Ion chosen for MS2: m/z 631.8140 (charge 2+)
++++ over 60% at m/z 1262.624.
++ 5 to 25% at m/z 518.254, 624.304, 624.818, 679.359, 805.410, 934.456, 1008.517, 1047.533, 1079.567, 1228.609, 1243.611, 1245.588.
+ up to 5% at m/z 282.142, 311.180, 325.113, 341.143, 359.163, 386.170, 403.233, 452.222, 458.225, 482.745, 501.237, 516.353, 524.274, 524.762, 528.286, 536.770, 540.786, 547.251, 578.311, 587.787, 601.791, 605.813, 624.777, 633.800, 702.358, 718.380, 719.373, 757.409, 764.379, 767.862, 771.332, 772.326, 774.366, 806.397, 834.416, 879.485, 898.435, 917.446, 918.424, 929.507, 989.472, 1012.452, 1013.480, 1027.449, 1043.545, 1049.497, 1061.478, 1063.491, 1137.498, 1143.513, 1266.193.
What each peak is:
  458.225 b_4
  501.237 y_4-NH3
  518.254 y_4
  524.274 y_8²⁺
  718.380 y_5
  805.410 y_6
  934.456 y_7
  1047.533 y_8
  1262.624 parent
Interpretation: SQLESK(lac)ENQK - leaning; else SQLESKENQK(lac) - doubtful
From protein: Cystatin-B (Cstb, Q62426)
Residues: 25-34
Precursor neutral mass: 1261.613 Da

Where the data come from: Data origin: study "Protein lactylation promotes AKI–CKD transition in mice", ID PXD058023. Material from Mus musculus was analysed. Sample conditions: material: kidney. The proteins had been digested by trypsin. Acquisition instrument: timsTOF Pro. Peaks come from MaxQuant's processed lists, in which most multiply charged fragments are given as 1+.